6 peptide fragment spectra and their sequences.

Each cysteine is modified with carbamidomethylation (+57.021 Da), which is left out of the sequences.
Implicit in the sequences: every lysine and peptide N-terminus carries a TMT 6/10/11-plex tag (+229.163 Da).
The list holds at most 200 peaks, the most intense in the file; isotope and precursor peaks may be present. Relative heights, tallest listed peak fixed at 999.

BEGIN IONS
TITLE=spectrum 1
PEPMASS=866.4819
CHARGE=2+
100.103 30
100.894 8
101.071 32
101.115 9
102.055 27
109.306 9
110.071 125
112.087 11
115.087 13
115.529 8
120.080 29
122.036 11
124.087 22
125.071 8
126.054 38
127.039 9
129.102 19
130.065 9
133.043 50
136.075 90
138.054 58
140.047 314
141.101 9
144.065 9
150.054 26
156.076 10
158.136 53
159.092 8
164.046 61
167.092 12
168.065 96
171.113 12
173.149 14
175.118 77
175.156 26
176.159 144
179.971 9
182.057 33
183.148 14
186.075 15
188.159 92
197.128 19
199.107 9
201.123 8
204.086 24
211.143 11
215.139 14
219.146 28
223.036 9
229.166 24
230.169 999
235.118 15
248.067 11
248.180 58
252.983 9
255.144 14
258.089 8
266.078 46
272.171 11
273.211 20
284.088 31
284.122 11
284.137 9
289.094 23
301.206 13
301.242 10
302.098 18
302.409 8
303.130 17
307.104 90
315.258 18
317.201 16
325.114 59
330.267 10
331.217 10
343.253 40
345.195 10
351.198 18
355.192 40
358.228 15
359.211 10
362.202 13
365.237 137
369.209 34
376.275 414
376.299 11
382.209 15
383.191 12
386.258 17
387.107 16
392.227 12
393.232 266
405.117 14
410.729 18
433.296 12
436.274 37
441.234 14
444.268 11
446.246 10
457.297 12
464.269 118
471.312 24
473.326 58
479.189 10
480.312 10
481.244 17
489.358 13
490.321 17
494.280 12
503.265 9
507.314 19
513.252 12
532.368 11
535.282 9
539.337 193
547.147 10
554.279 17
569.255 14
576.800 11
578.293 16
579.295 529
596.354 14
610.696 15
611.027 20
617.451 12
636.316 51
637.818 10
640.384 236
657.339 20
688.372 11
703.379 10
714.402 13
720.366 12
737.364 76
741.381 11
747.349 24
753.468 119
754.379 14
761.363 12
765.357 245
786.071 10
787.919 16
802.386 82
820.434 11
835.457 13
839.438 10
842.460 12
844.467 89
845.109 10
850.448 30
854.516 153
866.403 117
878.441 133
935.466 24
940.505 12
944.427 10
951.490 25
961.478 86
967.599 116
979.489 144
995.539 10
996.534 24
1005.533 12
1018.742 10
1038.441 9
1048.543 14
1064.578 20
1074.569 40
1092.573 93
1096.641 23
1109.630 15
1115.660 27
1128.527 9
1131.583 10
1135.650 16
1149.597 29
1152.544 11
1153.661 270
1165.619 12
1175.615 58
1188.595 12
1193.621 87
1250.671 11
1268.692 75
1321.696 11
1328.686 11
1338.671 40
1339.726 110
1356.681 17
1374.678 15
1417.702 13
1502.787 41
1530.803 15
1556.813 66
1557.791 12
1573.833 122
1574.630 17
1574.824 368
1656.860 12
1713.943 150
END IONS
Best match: YADGELTLTYK
Match confidence: 0.99
Also possible: n/a
Modified residues: only the fixed ones
Formula: C74[13C]8H128N14[15N]2O24
Calculated monoisotopic mass: 1730.9496 Da
Bond coverage: 10 of 10
Interpreted peaks: 376.275 y1, 539.337 y2, 640.384 y3, 753.468 y4, 854.516 y5, 967.599 y6, 1096.641 y7, 1153.661 y8, 1268.692 y9, 1339.726 y10, 393.232 b1, 464.269 b2, 579.295 b3, 636.316 b4, 765.357 b5, 878.441 b6, 979.489 b7, 1092.573 b8, 1193.621 b9, 1356.681 b10, 1135.650 y8-H2O, 1250.671 y9-H2O, 747.349 b5-H2O, 961.478 b7-H2O, 1074.569 b8-H2O, 1175.615 b9-H2O, 1338.671 b10-H2O, 365.237 a1, 436.274 a2, 737.364 a5, 850.448 a6, 951.490 a7, 1064.578 a8, 1165.619 a9, 1328.686 a10, 197.128 int. LT-H2O, 215.139 int. LT, 284.088 int. DGE-H2O, 302.098 int. DGE, 102.055 imm. E, 136.075 imm. Y, 230.169 intact tag

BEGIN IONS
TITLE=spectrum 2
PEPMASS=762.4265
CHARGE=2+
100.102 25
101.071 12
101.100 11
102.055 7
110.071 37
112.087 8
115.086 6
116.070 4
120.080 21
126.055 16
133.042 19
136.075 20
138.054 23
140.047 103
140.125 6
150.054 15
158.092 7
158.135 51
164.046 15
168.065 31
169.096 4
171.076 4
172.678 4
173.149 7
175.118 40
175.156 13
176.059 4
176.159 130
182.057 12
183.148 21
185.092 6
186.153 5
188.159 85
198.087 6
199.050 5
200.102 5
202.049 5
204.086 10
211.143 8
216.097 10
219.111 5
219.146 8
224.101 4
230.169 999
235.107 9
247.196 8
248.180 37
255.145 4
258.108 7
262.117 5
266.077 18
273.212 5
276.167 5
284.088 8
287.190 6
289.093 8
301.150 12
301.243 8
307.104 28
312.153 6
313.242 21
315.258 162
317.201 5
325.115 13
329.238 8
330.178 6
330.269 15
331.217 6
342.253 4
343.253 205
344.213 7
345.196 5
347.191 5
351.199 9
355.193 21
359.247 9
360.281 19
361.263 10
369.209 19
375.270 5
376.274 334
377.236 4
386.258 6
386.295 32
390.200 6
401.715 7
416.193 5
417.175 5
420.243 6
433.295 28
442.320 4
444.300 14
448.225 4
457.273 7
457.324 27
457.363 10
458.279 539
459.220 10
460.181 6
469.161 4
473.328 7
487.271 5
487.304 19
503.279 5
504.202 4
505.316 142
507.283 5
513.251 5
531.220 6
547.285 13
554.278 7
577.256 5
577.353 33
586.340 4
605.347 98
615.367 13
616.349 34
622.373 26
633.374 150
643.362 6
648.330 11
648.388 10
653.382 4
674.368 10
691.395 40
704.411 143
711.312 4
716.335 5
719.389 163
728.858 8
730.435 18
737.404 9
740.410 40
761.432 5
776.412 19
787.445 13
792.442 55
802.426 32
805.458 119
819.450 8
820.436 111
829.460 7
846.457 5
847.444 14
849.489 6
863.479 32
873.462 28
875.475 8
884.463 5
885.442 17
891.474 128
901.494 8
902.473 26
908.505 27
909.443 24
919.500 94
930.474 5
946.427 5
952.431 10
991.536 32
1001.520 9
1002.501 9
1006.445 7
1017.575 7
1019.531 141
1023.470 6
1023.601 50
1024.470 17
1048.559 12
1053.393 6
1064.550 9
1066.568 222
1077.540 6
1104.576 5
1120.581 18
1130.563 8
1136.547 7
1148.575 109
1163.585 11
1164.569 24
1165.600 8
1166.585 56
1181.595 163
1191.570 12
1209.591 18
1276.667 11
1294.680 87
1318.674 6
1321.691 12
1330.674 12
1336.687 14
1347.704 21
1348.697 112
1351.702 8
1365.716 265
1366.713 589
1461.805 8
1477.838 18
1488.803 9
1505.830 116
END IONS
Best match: LDFNTAQEK
Match confidence: 0.99
Also possible: n/a
Modified residues: only the fixed ones
Formula: C62[13C]8H112N14[15N]2O21
Calculated monoisotopic mass: 1522.8397 Da
Bond coverage: 8 of 8
Interpreted peaks: 376.274 y1, 505.316 y2, 633.374 y3, 704.411 y4, 805.458 y5, 919.500 y6, 1066.568 y7, 1181.595 y8, 343.253 b1, 458.279 b2, 605.347 b3, 719.389 b4, 820.436 b5, 891.474 b6, 1019.531 b7, 1148.575 b8, 359.247 y1-NH3, 487.304 y2-H2O, 615.367 y3-H2O, 616.349 y3-NH3, 787.445 y5-H2O, 901.494 y6-H2O, 902.473 y6-NH3, 1048.559 y7-H2O, 1163.585 y8-H2O, 1164.569 y8-NH3, 802.426 b5-H2O, 873.462 b6-H2O, 1001.520 b7-H2O, 1002.501 b7-NH3, 1130.563 b8-H2O, 315.258 a1, 577.353 a3, 691.395 a4, 792.442 a5, 863.479 a6, 991.536 a7, 1120.581 a8, 198.087 int. NT-H2O, 200.102 int. AQ, 216.097 int. NT, 258.108 int. QE, 262.117 int. FN, 301.150 int. TAQ, 101.071 imm. Q, 102.055 imm. E, 120.080 imm. F, 230.169 intact tag

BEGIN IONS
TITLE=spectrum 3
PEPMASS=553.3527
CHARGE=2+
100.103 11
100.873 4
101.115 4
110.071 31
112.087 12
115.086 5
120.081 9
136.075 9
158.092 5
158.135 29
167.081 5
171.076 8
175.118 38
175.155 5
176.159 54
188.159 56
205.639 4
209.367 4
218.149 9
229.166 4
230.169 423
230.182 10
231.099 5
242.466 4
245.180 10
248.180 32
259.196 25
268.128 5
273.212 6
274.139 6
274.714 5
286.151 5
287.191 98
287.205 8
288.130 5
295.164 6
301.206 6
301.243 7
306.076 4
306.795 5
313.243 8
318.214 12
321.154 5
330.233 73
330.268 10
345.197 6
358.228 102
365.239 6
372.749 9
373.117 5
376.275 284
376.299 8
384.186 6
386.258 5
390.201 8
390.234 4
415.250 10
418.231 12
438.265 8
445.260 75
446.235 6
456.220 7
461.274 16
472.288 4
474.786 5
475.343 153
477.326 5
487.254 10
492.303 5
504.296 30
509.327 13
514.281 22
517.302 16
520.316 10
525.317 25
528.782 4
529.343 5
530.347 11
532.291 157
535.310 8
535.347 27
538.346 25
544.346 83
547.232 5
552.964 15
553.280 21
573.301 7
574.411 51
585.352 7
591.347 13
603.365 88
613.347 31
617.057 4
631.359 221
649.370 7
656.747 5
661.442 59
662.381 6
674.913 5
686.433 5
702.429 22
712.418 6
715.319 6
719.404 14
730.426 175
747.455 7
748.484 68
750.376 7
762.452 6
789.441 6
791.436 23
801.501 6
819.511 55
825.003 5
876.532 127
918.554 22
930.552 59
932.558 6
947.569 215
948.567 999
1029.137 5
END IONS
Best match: GASSVVK
Match confidence: 0.99
Also possible: n/a
Modified residues: only the fixed ones
Formula: C43[13C]8H90N10[15N]2O14
Calculated monoisotopic mass: 1104.6909 Da
Bond coverage: 6 of 6
Interpreted peaks: 376.275 y1, 475.343 y2, 574.411 y3, 661.442 y4, 819.511 y6, 287.191 b1, 358.228 b2, 445.260 b3, 532.291 b4, 631.359 b5, 730.426 b6, 801.501 y6-H2O, 514.281 b4-H2O, 613.347 b5-H2O, 712.418 b6-H2O, 259.196 a1, 330.233 a2, 504.296 a4, 603.365 a5, 702.429 a6, 544.346 p-H2O^2, 274.139 int. SSV, 230.169 intact tag

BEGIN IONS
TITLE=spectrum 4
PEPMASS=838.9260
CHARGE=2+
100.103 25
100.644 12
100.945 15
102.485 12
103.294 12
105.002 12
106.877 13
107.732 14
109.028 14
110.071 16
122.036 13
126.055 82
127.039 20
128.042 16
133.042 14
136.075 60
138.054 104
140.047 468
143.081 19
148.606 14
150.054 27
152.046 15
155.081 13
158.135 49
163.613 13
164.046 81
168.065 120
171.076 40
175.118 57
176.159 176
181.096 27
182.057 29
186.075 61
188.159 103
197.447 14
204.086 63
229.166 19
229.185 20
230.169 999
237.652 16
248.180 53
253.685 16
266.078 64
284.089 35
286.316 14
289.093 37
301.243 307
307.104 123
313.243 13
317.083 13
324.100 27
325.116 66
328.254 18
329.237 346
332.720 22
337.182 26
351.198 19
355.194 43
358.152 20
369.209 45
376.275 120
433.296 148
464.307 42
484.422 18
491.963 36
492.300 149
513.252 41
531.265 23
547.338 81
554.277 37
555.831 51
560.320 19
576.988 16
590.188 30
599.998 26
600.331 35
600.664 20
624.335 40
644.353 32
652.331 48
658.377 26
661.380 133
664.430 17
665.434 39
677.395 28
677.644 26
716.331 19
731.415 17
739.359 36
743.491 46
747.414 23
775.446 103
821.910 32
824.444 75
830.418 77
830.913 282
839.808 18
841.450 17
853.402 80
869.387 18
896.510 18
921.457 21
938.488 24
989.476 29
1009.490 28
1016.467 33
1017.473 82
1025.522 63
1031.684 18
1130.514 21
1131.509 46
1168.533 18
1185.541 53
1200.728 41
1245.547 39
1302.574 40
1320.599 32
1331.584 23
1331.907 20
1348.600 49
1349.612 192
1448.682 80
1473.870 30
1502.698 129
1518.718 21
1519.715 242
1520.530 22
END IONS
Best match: VYCSNYNNGK
Match confidence: 0.99
Also possible: n/a
Modified residues: only the fixed ones
Formula: C67[13C]8H115N17[15N]2O22S
Calculated monoisotopic mass: 1675.8394 Da
Bond coverage: 9 of 9
Interpreted peaks: 376.275 y1, 433.296 y2, 547.338 y3, 661.380 y4, 824.444 y5, 938.488 y6, 1025.522 y7, 1185.541 y8, 1348.600 y9, 329.237 b1, 492.300 b2, 652.331 b3, 739.359 b4, 853.402 b5, 1016.467 b6, 1130.514 b7, 644.353 y4-NH3, 921.457 y6-NH3, 1168.533 y8-NH3, 1331.584 y9-NH3, 301.243 a1, 464.307 a2, 624.335 a3, 830.418 p-NH3^2, 133.042 imm. C(cam), 136.075 imm. Y, 230.169 intact tag

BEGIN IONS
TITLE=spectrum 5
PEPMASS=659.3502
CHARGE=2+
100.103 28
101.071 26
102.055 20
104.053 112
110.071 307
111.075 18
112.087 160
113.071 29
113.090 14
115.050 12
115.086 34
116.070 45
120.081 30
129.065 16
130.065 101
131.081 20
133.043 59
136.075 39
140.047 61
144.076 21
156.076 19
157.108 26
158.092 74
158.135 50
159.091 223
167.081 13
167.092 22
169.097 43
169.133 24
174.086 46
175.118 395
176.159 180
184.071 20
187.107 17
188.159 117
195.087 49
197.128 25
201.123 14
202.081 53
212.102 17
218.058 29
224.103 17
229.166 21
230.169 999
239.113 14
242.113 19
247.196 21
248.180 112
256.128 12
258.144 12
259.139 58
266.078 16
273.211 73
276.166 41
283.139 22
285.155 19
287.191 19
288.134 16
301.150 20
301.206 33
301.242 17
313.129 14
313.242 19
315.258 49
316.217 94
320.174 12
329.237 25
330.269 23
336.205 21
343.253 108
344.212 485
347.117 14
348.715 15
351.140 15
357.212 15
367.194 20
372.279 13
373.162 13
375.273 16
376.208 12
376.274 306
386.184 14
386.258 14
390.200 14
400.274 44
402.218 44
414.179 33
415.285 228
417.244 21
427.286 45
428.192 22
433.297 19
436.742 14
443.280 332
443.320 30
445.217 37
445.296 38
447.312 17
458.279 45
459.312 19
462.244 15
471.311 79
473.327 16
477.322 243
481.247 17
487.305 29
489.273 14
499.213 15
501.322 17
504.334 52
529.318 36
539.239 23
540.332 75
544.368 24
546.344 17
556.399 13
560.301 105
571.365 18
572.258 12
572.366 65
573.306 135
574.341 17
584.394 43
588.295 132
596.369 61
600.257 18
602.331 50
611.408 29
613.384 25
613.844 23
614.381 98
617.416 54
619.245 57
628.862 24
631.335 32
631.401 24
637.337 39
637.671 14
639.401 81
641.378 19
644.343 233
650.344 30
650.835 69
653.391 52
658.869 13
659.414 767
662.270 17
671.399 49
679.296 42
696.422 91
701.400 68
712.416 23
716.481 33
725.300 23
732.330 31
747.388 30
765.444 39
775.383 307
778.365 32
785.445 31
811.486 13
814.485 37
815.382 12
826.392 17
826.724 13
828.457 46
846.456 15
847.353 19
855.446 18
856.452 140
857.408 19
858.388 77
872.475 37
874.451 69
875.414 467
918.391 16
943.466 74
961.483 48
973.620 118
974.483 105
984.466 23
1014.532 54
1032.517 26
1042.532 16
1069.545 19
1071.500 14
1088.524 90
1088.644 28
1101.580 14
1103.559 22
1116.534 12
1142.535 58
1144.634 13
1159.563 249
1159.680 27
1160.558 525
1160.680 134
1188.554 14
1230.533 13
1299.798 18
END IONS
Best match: NVPVGCWTR
Match confidence: 0.99
Also possible: n/a
Modified residues: only the fixed ones
Formula: C55[13C]4H93N16[15N]O15S
Calculated monoisotopic mass: 1316.6862 Da
Bond coverage: 8 of 8
Interpreted peaks: 175.118 y1, 276.166 y2, 462.244 y3, 679.296 y5, 778.365 y6, 875.414 y7, 974.483 y8, 344.212 b1, 443.280 b2, 540.332 b3, 639.401 b4, 696.422 b5, 856.452 b6, 1042.532 b7, 157.108 y1-H2O, 158.092 y1-NH3, 259.139 y2-NH3, 445.217 y3-NH3, 662.270 y5-NH3, 857.408 y7-H2O, 858.388 y7-NH3, 316.217 a1, 415.285 a2, 611.408 a4, 828.457 a6, 1014.532 a7, 650.344 p-H2O^2, 650.835 p-NH3^2, 414.179 int. PVGC, 600.257 int. PVGCW, 112.087 imm. R-NH3, 133.043 imm. C(cam), 159.091 imm. W, 230.169 intact tag, 113.090 imm. R-NH3+i

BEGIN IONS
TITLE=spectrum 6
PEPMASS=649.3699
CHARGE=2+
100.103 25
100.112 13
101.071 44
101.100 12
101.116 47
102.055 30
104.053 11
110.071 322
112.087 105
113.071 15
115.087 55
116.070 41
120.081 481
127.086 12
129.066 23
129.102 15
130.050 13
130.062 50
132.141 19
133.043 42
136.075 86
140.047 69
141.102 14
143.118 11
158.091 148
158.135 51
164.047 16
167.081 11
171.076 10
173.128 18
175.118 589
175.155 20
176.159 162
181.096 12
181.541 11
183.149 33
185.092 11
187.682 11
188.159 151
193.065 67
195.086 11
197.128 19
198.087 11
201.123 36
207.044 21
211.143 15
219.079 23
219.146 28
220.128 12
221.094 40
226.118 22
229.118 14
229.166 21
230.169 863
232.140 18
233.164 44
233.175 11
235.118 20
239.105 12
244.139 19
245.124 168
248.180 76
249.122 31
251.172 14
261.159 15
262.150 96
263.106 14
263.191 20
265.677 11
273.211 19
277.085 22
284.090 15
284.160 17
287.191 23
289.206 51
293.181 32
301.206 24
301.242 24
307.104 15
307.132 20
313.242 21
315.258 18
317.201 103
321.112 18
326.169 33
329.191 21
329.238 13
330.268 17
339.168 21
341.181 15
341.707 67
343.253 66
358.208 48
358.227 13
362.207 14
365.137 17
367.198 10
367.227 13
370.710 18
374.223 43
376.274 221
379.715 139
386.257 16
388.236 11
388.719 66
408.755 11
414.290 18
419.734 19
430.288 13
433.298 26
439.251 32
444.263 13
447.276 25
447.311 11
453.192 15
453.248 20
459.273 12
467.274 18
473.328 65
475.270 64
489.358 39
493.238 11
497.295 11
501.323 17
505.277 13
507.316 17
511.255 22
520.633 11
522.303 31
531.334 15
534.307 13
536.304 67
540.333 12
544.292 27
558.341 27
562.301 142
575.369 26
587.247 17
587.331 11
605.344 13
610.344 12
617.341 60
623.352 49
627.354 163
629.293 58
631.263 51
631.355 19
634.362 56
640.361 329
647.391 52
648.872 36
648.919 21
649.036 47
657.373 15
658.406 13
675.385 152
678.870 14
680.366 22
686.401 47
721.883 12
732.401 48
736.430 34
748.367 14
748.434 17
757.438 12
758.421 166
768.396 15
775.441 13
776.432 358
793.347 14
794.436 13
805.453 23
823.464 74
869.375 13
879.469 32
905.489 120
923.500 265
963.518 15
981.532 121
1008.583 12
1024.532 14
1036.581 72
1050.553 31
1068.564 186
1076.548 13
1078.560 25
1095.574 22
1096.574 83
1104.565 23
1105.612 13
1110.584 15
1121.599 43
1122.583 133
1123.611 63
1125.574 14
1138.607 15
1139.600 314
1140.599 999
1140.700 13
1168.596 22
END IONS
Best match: SGTSLTFISR
Match confidence: 0.99
Also possible: n/a
Modified residues: only the fixed ones
Formula: C54[13C]4H97N14[15N]O18
Calculated monoisotopic mass: 1296.7241 Da
Bond coverage: 9 of 9
Interpreted peaks: 175.118 y1, 262.150 y2, 522.303 y4, 623.352 y5, 736.430 y6, 823.464 y7, 981.532 y9, 317.201 b1, 374.223 b2, 475.270 b3, 562.301 b4, 675.385 b5, 776.432 b6, 923.500 b7, 1036.581 b8, 1123.611 b9, 158.091 y1-NH3, 244.139 y2-H2O, 245.124 y2-NH3, 358.208 y3-NH3, 505.277 y4-NH3, 605.344 y5-H2O, 805.453 y7-H2O, 963.518 y9-H2O, 544.292 b4-H2O, 657.373 b5-H2O, 758.421 b6-H2O, 905.489 b7-H2O, 1105.612 b9-H2O, 289.206 a1, 447.276 a3, 534.307 a4, 647.391 a5, 748.434 a6, 1008.583 a8, 640.361 p-H2O^2, 362.207 int. LTF, 112.087 imm. R-NH3, 120.081 imm. F, 230.169 intact tag

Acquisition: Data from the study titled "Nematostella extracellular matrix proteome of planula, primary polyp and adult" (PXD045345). This sample is of Nematostella vectensis origin. enzyme=trypsin. MS instrument: Q Exactive.